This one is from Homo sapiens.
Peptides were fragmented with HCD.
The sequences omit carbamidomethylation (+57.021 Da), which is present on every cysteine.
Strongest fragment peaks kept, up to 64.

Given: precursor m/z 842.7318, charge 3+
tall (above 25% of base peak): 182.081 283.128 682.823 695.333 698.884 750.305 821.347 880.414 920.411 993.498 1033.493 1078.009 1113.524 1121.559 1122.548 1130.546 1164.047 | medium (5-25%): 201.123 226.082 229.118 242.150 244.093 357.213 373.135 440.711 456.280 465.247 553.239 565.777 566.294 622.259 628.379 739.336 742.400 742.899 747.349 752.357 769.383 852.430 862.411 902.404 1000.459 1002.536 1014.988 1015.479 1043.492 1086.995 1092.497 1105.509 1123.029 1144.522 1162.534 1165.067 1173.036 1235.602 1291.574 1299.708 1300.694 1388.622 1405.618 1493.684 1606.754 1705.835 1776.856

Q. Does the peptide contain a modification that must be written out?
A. No, there is none to report.

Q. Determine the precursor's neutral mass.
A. 2525.174 Da, found by subtracting 1.00728 from the m/z and multiplying the difference by 3.

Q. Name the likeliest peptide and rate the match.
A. DLVHTEGQLQNEEIVAHDGSATY
Chance of being right: 0.99
Other possibilities: nothing close

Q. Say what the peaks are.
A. {"y1": 182.081, "a2": 201.123, "internal NE-H2O": 226.082, "b2": 229.118, "internal QL": 242.150, "internal NE": 244.093, "y2": 283.128, "internal NEE": 373.135, "b8²⁺": 440.711, "b4": 465.247, "b5": 566.294, "b12²⁺": 682.823, "b6": 695.333, "b13²⁺": 747.349, "y7": 750.305, "b7": 752.357, "y8": 821.347, "b8-H2O": 862.411, "b8": 880.414, "y9-H2O": 902.404, "y9": 920.411, "b9": 993.498, "b18²⁺": 1014.988, "y10-H2O": 1015.479, "y10": 1033.493, "b19²⁺": 1043.492, "b20-H2O²⁺": 1078.009, "b21-H2O²⁺": 1113.524, "b10": 1121.559, "y11-H2O": 1144.522, "y11": 1162.534, "b22-H2O²⁺": 1164.047, "b11": 1235.602, "y12": 1291.574, "y13": 1405.618, "b13": 1493.684, "b14": 1606.754, "b15": 1705.835, "b16": 1776.856}

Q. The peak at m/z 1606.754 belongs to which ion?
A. That peak, m/z 1606.754, is b14: the first 14 residues (DLVHTEGQLQNEEI), charge 1+.

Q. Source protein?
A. Intraflagellar transport protein 25 homolog (IFT25, Q9Y547), residues 92 to 114.

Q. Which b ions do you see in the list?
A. b2, b4, b5, b6, b7, b8, b9, b10, b11, b12, b13, b14, b15, b16, b18 and b19.